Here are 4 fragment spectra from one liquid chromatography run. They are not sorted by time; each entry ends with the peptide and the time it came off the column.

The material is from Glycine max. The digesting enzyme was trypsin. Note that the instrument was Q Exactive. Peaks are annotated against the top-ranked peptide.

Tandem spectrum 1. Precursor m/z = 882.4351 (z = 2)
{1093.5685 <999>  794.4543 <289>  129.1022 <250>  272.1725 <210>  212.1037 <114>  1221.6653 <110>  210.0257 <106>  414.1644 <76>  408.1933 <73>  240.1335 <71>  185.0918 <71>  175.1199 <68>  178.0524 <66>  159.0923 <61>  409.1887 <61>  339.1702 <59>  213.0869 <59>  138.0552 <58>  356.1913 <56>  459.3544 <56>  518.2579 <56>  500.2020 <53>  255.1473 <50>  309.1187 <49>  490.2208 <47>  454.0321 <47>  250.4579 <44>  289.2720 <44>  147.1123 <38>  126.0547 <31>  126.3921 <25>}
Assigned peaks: [(175.1199, "y1"), (185.0918, "a2"), (212.1037, "int. PN"), (213.0869, "b2"), (255.1473, "y2-NH3"), (272.1725, "y2"), (309.1187, "b3-H2O"), (414.1644, "b4"), (794.4543, "y6"), (1093.5685, "y9"), (1221.6653, "y10")]
Peptide call: DPNSEKPSDFVYLPR
Reliability: 99%
Competing matches: none in contention
tR = 21.5 min

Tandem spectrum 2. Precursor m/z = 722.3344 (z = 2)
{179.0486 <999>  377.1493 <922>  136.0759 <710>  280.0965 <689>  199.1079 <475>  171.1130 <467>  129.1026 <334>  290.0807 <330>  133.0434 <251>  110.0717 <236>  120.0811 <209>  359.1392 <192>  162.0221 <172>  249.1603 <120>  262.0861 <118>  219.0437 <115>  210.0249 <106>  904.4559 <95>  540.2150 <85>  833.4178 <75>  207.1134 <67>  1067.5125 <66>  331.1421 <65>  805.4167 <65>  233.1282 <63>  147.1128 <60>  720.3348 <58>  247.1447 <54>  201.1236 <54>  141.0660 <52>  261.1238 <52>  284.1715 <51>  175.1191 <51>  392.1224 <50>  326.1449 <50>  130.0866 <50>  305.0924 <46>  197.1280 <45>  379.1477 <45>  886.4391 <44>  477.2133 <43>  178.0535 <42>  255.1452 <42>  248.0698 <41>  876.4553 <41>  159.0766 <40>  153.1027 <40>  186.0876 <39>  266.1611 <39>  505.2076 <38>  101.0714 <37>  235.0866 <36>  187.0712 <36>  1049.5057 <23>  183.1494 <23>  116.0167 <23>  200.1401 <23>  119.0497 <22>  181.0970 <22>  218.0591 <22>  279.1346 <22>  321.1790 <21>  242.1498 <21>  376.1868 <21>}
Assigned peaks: [(133.0434, "imm(C(cam))"), (136.0759, "imm(Y)"), (171.1130, "int. GI"), (179.0486, "y1"), (181.0970, "int. PT-H2O"), (199.1079, "int. PT"), (201.1236, "int. TV"), (218.0591, "int. C[Carbamidomethyl]G"), (233.1282, "int. YP-CO"), (242.1498, "int. GIA"), (248.0698, "int. SC[Carbamidomethyl]"), (261.1238, "int. YP"), (262.0861, "y2-H2O"), (280.0965, "y2"), (305.0924, "int. SC[Carbamidomethyl]G"), (331.1421, "int. C[Carbamidomethyl]GI"), (359.1392, "y3-H2O"), (377.1493, "y3"), (392.1224, "int. SSC[Carbamidomethyl]G"), (540.2150, "y4"), (720.3348, "b7"), (833.4178, "b8"), (876.4553, "a9"), (886.4391, "b9-H2O"), (904.4559, "b9"), (1049.5057, "b10-H2O"), (1067.5125, "b10")]
Peptide call: KTVSSC[Carbamidomethyl]GIAYPTC[Carbamidomethyl]
Reliability: 99%
Competing matches: none in contention
tR = 11.3 min

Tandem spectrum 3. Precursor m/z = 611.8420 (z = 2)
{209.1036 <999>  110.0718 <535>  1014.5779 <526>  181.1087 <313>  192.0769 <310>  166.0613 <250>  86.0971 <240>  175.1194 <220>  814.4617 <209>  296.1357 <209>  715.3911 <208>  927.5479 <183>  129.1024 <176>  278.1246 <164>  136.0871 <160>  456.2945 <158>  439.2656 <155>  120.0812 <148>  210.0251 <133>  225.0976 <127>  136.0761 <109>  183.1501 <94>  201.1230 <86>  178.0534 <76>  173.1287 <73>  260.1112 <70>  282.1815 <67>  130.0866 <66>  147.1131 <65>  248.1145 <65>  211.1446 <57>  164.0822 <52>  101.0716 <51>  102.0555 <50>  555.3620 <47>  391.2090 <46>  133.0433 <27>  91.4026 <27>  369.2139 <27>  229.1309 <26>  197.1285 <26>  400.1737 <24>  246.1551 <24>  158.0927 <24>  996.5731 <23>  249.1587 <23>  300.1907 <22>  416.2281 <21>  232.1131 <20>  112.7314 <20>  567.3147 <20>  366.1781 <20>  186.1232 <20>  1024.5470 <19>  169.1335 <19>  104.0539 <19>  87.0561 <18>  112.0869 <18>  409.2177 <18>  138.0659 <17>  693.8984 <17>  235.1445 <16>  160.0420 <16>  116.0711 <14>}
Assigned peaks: [(86.0971, "imm(L/I)"), (110.0718, "imm(H)"), (112.0869, "imm(R-NH3)"), (133.0433, "imm(C(cam))"), (158.0927, "y1-NH3"), (169.1335, "int. VP-CO"), (173.1287, "int. SL-CO"), (175.1194, "y1"), (181.1087, "a2"), (183.1501, "int. PL-CO"), (197.1285, "int. VP"), (201.1230, "int. SL"), (209.1036, "b2"), (211.1446, "int. PL"), (225.0976, "int. HS"), (229.1309, "y2-NH3"), (246.1551, "y2"), (278.1246, "b3-H2O"), (282.1815, "int. PLA"), (296.1357, "b3"), (300.1907, "int. SLV"), (391.2090, "b4-H2O"), (409.2177, "b4"), (439.2656, "y4-NH3"), (456.2945, "y4"), (555.3620, "y5"), (567.3147, "y10-H2O 2+"), (715.3911, "y6"), (814.4617, "y7"), (927.5479, "y8"), (996.5731, "y9-H2O"), (1014.5779, "y9")]
Peptide call: AHSLVC[Carbamidomethyl]VPLAR
Reliability: 99%
Competing matches: none in contention
tR = 12.2 min

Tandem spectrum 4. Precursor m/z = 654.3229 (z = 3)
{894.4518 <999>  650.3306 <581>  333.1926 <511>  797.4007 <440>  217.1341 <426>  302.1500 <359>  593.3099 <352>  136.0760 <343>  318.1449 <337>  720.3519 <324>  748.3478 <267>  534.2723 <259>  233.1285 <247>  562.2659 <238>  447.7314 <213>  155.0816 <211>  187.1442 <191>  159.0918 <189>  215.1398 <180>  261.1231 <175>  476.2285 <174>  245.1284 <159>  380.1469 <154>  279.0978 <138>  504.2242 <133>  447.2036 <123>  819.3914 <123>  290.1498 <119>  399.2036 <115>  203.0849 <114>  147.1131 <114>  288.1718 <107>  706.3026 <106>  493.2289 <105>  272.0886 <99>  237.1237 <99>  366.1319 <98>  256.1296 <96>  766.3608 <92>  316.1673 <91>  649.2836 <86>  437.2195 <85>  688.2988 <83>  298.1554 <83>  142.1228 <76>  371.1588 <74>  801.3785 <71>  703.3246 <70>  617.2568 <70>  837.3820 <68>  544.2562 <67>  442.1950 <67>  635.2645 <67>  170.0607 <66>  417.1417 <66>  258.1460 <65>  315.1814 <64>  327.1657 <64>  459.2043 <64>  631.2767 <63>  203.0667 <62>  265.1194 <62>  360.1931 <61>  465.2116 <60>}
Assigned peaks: [(136.0760, "imm(Y)"), (147.1131, "y1"), (155.0816, "int. GP"), (159.0918, "imm(W)"), (187.1442, "a2"), (203.0667, "int. DS"), (203.0849, "int. AM"), (215.1398, "b2"), (217.1341, "int. PF-CO"), (233.1285, "int. PY-CO"), (237.1237, "int. TY-CO"), (245.1284, "int. PF"), (258.1460, "int. SVA"), (261.1231, "int. PY"), (265.1194, "int. TY"), (279.0978, "int. YD"), (302.1500, "int. PFG"), (315.1814, "y2-H2O"), (316.1673, "y2-NH3"), (318.1449, "int. GPY"), (333.1926, "y2"), (360.1931, "b3-H2O"), (366.1319, "int. YDS"), (380.1469, "int. TYD"), (399.2036, "y6 2+"), (447.2036, "int. PYW"), (447.7314, "y7 2+"), (465.2116, "int. FGPY"), (493.2289, "b4"), (504.2242, "int. GPYW"), (562.2659, "int. PFGPY"), (593.3099, "y4"), (649.2836, "b6-H2O"), (650.3306, "y5"), (748.3478, "b7-H2O"), (766.3608, "b7"), (797.4007, "y6"), (819.3914, "b8-H2O"), (894.4518, "y7")]
Peptide call: LTYDSSVAMVPFGPYWK
Reliability: 99%
Competing matches: none in contention
tR = 55.5 min